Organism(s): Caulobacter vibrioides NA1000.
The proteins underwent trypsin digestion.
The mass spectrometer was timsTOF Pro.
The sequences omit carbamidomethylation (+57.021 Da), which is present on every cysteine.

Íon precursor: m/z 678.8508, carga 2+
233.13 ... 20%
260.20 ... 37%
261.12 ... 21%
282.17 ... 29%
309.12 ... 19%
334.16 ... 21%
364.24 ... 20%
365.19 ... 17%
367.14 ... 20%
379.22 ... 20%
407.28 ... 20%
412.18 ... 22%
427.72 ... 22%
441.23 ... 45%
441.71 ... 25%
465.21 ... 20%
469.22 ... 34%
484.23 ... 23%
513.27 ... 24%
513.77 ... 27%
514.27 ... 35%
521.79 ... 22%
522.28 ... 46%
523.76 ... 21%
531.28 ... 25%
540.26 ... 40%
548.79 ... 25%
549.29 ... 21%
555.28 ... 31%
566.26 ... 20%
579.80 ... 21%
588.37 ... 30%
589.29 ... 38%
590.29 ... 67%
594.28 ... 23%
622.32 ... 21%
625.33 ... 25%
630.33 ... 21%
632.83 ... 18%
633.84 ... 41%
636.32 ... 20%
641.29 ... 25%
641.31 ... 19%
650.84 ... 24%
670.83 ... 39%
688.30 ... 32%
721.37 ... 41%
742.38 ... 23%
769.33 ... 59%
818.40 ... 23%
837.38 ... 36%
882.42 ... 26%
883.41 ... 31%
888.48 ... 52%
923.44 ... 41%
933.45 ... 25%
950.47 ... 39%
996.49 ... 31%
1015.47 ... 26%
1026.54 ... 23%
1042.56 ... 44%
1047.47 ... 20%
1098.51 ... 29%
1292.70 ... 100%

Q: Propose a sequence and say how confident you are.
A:
  M[Oxidation]LAHNGEINTIK (0.99)

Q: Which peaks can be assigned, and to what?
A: {"233.13": "a2", "260.20": "y2", "261.12": "b2", "441.23": "a4", "441.71": "b8(2+)", "469.22": "b4", "513.27": "y9(2+)", "540.26": "b10-H2O(2+)", "548.79": "y10(2+)", "588.37": "y5", "769.33": "b7", "882.42": "b8", "888.48": "y8"}

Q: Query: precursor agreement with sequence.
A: Error +0.2 ppm vs. calculated m/z 678.8506.